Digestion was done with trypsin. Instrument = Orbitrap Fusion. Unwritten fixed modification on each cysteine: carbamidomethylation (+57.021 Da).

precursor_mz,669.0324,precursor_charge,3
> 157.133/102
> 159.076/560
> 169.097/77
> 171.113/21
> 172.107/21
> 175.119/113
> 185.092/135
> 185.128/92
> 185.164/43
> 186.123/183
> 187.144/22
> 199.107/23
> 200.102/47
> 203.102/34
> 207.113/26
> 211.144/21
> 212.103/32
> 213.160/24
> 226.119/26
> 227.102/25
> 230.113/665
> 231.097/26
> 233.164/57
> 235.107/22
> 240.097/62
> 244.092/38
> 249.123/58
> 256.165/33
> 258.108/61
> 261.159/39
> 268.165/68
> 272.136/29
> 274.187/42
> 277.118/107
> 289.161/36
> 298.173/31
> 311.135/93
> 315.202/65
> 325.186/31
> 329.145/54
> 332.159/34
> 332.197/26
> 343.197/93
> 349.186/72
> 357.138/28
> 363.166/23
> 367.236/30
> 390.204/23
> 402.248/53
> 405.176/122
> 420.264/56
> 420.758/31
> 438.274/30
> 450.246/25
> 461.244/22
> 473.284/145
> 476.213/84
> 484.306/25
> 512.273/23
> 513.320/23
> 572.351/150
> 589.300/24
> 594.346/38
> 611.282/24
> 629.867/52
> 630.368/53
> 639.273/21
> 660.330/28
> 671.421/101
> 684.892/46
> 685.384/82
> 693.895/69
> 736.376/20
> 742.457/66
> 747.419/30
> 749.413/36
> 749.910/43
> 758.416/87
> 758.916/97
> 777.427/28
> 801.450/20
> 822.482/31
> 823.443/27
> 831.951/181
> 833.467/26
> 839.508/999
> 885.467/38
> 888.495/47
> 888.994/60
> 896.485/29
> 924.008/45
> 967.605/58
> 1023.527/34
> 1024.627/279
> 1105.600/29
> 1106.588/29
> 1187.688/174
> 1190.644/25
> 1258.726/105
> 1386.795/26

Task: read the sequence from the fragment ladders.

Precursor m/z 669.0324, charge 3+, neutral mass 2004.075 Da.

y series, C-terminal residue first, counted from water plus a proton (19.018):
y1 175.119: +156.101 = R
y2 289.161: +114.042 = N
y3 402.248: +113.087 = L/I
y4 473.284: +71.036 = A
y5 572.351: +99.067 = V
y6 671.421: +99.070 = V
y7 742.457: +71.036 = A
y8 839.508: +97.051 = P
y9 967.605: +128.097 = K
y10 1024.627: +57.022 = G
y11 1187.688: +163.061 = Y
y12 1258.726: +71.038 = A
y13 1386.795: +128.069 = Q
From the last y ion to the intact peptide (MH+): 618.29 = an unread stretch

The b-ion series, read from the N-terminus, with a start of 1.007 (one proton):
b2 159.076: +158.069 = a gap, perhaps A + S, or G + T
b3 230.113: +71.037 = A
b4 343.197: +113.084 = L/I

Across the two ladders, b 343.197 to the complement of y 1386.795: 276.10 = a gap, perhaps E + F, or E + M(+15.99)

Together the steps give <gap 158.069>AL<gap 276.10>QAYGKPAVVALNR, with each open stretch written as its mass. Any L could be I.

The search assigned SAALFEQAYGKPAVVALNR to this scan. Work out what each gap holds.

Gap 158.069 -> SA (158.069)
Gap 276.10 -> FE (276.111)
Calculated mass 2004.079 Da; observed 2004.075 Da.

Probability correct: 99%
Assigned peaks: 839.508 y8; 230.113 b3; 159.076 b2; 1024.627 y10; 186.123 int GK; 831.951 y15++; 1187.688 y11; 572.351 y5; 473.284 y4; 405.176 int FEQ; 175.119 y1; 277.118 int FE; 1258.726 y12; 157.133 int AL-CO; 671.421 y6; 758.916 y14++ isotope; 343.197 b4; 311.135 int EQA-H2O; 185.128 int AL; 758.416 y14++; 476.213 int FEQA; 685.384 y13-NH3++; 169.097 int PA; 349.186 int YGK; 693.895 y13++; 268.165 int PAV; 742.457 y7; 315.202 a4; 240.097 int EQ-H2O; 258.108 int EQ; 888.994 y16++ isotope; 967.605 y9; 249.123 int FE-CO; 233.164 int LF-CO; 329.145 int EQA; 402.248 y3; 630.368 y12++ isotope; 629.867 y12++; 888.495 y16++; 200.102 int QA; 924.008 y17++; 749.910 y14-NH3++; 261.159 int LF; 594.346 y11++; 289.161 y2; 749.413 y14-H2O++; 256.165 int AAL; 212.103 b3-H2O; 822.482 y8-NH3; 325.186 b4-H2O; 367.236 int PAVV; 438.274 int PAVVA; 272.136 y2-NH3; 823.443 y15-NH3++; 1386.795 y13; 207.113 int AY-CO; 332.197 int ALF; 484.306 y9++; 363.166 int QAY; 390.204 int LFE; 235.107 int AY; 172.107 int QA-CO; 171.113 int AV